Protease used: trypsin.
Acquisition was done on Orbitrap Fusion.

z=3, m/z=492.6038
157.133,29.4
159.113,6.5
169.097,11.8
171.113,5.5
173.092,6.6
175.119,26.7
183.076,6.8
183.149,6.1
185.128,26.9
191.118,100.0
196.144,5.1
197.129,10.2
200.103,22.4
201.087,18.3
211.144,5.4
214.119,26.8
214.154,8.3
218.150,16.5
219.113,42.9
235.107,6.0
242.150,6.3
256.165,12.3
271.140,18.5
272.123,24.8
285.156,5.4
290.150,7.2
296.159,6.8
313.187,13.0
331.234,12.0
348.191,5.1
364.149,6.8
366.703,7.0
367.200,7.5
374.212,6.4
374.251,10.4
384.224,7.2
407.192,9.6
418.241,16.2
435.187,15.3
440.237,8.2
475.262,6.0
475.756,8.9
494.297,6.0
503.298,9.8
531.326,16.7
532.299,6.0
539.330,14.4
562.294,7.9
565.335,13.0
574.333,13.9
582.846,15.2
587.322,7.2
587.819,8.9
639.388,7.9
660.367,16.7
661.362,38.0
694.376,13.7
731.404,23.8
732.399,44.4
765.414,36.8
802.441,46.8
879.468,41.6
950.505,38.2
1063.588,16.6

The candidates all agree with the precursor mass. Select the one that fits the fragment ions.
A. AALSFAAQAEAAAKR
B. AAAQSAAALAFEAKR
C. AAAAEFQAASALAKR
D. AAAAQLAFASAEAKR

Candidate D: AAAAQLAFASAEAKR.

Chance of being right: 0.99
Fragment assignments: 175.119 y1, 374.251 y3, 503.298 y4, 574.333 y5, 661.362 y6, 732.399 y7, 366.703 y7++, 879.468 y8, 440.237 y8++, 950.505 y9, 475.756 y9++, 1063.588 y10, 532.299 y10++, 214.119 b3, 285.156 b4, 587.322 y11-H2O++, 587.819 y11-NH3++, 694.376 y14-NH3++, 271.140 AAQ internal, 272.123 AEA internal, 313.187 AQL internal, 384.224 AAQL internal
Another precursor seems to contribute: AFAEAYIAK/2 at m/z 492.26, with 218.150 y2, 219.113 b2, 290.150 b3, 331.234 y3, 494.297 y4, 565.335 y5, 765.414 y7